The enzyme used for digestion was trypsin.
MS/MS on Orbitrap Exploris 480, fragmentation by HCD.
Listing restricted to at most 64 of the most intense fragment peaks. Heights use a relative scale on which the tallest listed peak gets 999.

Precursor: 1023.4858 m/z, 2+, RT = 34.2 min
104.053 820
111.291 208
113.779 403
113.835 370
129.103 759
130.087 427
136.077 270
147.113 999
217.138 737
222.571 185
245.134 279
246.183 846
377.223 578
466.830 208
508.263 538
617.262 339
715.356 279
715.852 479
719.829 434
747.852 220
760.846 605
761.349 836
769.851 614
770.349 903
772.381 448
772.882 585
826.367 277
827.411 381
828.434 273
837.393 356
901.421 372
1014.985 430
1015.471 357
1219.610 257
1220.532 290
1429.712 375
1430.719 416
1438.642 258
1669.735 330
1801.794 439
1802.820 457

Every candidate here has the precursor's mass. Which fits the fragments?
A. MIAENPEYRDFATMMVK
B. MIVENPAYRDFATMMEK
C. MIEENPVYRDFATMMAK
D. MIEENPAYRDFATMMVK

D

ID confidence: near certain
Peak assignments:
| m/z | ion |
|---|---|
| 104.053 | immonium M |
| 129.103 | y1-H2O |
| 130.087 | y1-NH3 |
| 136.077 | immonium Y |
| 147.113 | y1 |
| 217.138 | a2 |
| 245.134 | b2 |
| 246.183 | y2 |
| 377.223 | y3 |
| 508.263 | y4 |
| 617.262 | b5 |
| 715.356 | y12++ |
| 715.852 | y12++ 13C |
| 760.846 | b13-H2O++ |
| 761.349 | b13-NH3++ |
| 769.851 | b13++ |
| 770.349 | b13++ 13C |
| 772.381 | y13++ |
| 772.882 | y13++ 13C |
| 826.367 | b14-H2O++ |
| 827.411 | y7 |
| 901.421 | y15++ |
| 1429.712 | y12 |
| 1430.719 | y12 13C |
| 1669.735 | b14 |